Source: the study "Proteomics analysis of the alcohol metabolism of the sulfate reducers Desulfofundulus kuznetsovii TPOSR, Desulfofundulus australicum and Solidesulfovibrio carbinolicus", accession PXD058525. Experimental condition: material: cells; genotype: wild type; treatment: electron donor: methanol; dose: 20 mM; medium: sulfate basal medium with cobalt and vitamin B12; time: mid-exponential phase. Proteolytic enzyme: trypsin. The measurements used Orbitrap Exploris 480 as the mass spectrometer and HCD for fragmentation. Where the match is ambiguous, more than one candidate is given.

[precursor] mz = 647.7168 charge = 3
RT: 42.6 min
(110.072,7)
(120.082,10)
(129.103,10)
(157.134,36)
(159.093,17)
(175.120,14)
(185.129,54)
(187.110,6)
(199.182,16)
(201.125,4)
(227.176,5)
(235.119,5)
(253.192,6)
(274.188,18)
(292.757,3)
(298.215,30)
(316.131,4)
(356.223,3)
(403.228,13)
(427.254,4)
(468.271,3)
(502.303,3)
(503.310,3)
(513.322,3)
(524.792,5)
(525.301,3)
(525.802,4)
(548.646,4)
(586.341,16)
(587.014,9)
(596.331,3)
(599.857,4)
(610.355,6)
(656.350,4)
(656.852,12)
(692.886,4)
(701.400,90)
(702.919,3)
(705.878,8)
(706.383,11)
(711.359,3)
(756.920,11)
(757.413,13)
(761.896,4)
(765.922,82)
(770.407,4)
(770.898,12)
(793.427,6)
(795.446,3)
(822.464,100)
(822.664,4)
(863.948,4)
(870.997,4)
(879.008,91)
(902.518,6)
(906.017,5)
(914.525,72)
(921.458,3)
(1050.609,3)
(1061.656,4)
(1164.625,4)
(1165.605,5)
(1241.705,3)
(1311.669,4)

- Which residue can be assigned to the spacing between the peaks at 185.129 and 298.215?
  Observed difference: 113.086. Matching residue: leucine or isoleucine (L/I). Residue mass: 113.084.

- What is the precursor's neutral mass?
  It comes to 1940.129 Da, via (m/z − 1.00728) × 3.

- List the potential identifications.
  LALIEPLRELFKDEVR
Confidence: 99%

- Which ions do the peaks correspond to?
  [(175.120, "y1"), (274.188, "y2"), (403.228, "y3"), (793.427, "y6"), (596.331, "y9(2+)"), (701.400, "y11(2+)"), (765.922, "y12(2+)"), (822.464, "y13(2+)"), (548.646, "y13(3+)"), (879.008, "y14(2+)"), (586.341, "y14(3+)"), (914.525, "y15(2+)"), (185.129, "b2"), (298.215, "b3"), (692.886, "y11-17(2+)"), (756.920, "y12-18(2+)"), (757.413, "y12-17(2+)"), (906.017, "y15-17(2+)"), (157.134, "a2"), (199.182, "LI-28 internal"), (227.176, "LI internal"), (427.254, "ALIE internal"), (120.082, "imm F")]